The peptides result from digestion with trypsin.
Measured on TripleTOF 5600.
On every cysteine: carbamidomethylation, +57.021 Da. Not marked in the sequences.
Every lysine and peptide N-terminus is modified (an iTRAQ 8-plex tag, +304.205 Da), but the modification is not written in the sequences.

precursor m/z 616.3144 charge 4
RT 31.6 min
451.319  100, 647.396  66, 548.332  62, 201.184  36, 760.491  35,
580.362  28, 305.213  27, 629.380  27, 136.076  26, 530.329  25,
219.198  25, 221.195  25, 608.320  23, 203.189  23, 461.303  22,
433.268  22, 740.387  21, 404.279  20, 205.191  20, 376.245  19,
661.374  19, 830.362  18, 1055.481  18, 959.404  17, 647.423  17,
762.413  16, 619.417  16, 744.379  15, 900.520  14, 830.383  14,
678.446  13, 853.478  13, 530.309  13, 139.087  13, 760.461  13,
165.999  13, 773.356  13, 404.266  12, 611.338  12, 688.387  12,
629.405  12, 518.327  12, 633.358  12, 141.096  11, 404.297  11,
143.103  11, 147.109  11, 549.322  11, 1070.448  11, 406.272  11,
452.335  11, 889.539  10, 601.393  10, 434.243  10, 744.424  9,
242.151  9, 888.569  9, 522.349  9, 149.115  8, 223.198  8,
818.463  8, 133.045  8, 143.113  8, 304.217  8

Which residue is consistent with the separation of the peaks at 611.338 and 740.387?
The residue matching the gap of 129.049 is glutamate (E), residue mass 129.043.

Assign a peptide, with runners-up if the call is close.
AGPMTVTVGETCTLECK
Posterior probability: 99%

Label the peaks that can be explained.
* 451.319 = y(1)
* 611.338 = y(2)
* 740.387 = y(3)
* 853.478 = y(4)
* 376.245 = b(1)
* 433.268 = b(2)
* 530.329 = b(3)
* 661.374 = b(4)
* 762.413 = b(5)
* 305.213 = tag ion

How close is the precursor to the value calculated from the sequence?
Using the theoretical m/z of 616.3192, one obtains an error of -7.8 ppm.